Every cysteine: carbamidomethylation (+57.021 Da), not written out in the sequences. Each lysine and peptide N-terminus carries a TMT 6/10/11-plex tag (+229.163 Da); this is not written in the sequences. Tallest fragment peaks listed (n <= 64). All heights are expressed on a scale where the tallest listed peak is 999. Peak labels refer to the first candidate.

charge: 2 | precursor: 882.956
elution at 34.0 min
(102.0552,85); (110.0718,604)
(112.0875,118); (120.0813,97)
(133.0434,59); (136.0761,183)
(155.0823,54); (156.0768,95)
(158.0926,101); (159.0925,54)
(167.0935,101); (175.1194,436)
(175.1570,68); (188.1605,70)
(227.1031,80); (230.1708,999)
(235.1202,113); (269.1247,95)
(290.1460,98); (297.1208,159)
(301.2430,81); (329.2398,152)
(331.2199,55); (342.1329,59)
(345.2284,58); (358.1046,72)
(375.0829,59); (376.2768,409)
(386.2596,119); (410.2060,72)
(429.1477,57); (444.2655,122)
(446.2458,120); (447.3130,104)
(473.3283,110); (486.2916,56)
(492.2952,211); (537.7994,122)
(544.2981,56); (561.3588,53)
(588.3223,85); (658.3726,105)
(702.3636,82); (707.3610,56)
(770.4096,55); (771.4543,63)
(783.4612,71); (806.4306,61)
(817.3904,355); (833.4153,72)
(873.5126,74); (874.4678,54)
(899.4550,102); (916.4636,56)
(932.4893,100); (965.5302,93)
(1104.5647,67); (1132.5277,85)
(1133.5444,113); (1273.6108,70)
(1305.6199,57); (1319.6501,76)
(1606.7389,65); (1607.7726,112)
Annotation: y(1) +R = 175.1194 | y(4) +VAF = 492.2952 | y(7) +PED = 833.4153 | y(10) +GTL = 1104.5647 | y(12) +NT = 1319.6501 | b(1) +T = 331.2199 | b(2) +D = 446.2458 | b(7) = 932.4893 | b(10) +PED = 1273.6108 | y(1)-NH3 = 158.0926 | immonium E = 102.0552 | immonium R-NH3 = 112.0875 | immonium F = 120.0813 | cleaved tag = 230.1708
Proposed sequence: TDNTGTLPEDVAFR 90%
Modifications: only the fixed ones
Chemical formula: C73[13C]4H122N19[15N]O27
Theoretical neutral mass: 1763.8893 Da
Bonds covered: 6 of 13
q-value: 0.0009
Taxon: Homo sapiens
Neutral mass: 1763.897 Da
Order not shown by the fragments: N3-T4, G5-L7, P8-D10, V11-F13

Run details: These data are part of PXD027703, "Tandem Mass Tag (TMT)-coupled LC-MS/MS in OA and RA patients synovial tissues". Species sampled: Homo sapiens. Digestion enzyme: trypsin. Instrument used: Q Exactive. Fragmentation used: HCD.